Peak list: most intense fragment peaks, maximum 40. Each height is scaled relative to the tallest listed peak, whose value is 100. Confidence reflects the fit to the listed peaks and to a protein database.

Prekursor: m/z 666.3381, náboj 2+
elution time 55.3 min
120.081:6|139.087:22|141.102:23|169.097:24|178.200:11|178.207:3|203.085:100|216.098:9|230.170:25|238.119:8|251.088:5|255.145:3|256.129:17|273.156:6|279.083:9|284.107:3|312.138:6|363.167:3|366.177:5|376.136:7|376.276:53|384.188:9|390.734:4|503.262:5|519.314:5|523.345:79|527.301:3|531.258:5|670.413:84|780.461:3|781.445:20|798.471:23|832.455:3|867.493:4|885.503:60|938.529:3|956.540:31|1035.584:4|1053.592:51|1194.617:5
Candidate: M[Oxidation]MPASQFFK[TMT6plex]
Estimated confidence: tentative
Competing matches: MM[Oxidation]PASQFFK[TMT6plex] (speculative)
The site of the modification is ambiguous.
Source protein: Cytosolic 10-formyltetrahydrofolate dehydrogenase (Aldh1l1, Q8R0Y6)
Neutral mass: 1330.662 Da
Interpreted peaks (best match): 120.081 = imm(F), 141.102 = internal PA-CO, 169.097 = internal PA, 216.098 = internal SQ, 230.170 = whole tag, 238.119 = internal PAS-H2O, 251.088 = a2, 256.129 = internal PAS, 279.083 = b2, 312.138 = b3-CH4SO, 363.167 = internal SQF, 376.136 = b3, 376.276 = y1, 384.188 = internal PASQ, 523.345 = y2, 527.301 = y7²⁺, 531.258 = internal PASQF, 670.413 = y3, 780.461 = y4-H2O, 781.445 = y4-NH3, 798.471 = y4, 867.493 = y5-H2O, 885.503 = y5, 938.529 = y6-H2O, 956.540 = y6, 1035.584 = y7-H2O, 1053.592 = y7

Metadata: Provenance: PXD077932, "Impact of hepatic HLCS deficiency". The analysed material came from Mus musculus. Sample details: run type: fraction series; material: liver; genotype: Hlcs floxed; time: 24 h fasted; tmt mix: eGFP-injected control and iCre-injected Hlcs liver knockout; fraction: 4. Digestion of the proteins employed trypsin. Run on Orbitrap Fusion Lumos, fragmented with HCD.